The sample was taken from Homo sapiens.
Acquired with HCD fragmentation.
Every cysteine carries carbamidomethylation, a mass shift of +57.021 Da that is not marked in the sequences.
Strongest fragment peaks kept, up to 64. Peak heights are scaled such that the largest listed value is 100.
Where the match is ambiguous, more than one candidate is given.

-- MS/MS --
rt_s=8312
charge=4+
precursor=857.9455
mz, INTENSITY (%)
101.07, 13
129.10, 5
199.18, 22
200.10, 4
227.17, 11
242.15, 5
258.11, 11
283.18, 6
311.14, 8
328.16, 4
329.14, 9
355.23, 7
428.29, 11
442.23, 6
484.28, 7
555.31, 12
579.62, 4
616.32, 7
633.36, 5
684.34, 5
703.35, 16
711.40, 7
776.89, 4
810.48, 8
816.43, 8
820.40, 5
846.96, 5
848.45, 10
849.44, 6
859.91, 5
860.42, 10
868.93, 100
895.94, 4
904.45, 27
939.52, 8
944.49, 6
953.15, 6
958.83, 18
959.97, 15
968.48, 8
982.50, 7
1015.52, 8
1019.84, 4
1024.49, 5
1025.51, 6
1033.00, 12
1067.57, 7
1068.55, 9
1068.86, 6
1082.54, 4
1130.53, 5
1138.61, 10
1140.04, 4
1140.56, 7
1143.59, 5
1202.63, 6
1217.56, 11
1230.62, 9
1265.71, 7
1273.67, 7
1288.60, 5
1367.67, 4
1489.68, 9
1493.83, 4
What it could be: {"LLQEAPGKLSLDVEQAPSGQHSQAQLSGQQQR": "confident"}
PTMs: none
Formula: C144H238N46O51
Bond coverage: 20 of 31
Protein: DNA-directed RNA polymerase, mitochondrial (POLRMT, O00411)
Protein positions: 194-225
Protein's organism: Homo sapiens
Neutral mass: 3427.753 Da
Stretches of unproven order: P6-L11, G19-Q20, G28-R32
Ions assigned: 616.32 = y5, 703.35 = y6, 816.43 = y7, 944.49 = y8, 1015.52 = y9, 1143.59 = y10, 1230.62 = y11, 1367.67 = y12, 684.34 = y12^2, 776.89 = y14^2, 820.40 = y15^2, 868.93 = y16^2, 579.62 = y16^3, 904.45 = y17^2, 968.48 = y18^2, 1033.00 = y19^2, 1082.54 = y20^2, 1140.04 = y21^2, 958.83 = y27^3, 982.50 = y28^3, 1025.51 = y29^3, 227.17 = b2, 355.23 = b3, 484.28 = b4, 555.31 = b5, 1265.71 = b12, 633.36 = b12^2, 1493.83 = b14, 846.96 = b16^2, 859.91 = y16-H2O^2, 860.42 = y16-NH3^2, 895.94 = y17-NH3^2, 959.97 = y18-NH3^2, 1024.49 = y19-NH3^2, 199.18 = a2, 200.10 = int(QA), 242.15 = int(LQ), 258.11 = int(QE), 283.18 = int(PGK), 311.14 = int(QEA-H2O), 328.16 = int(QAQ), 329.14 = int(QEA), 442.23 = int(LQEA), 101.07 = immonium Q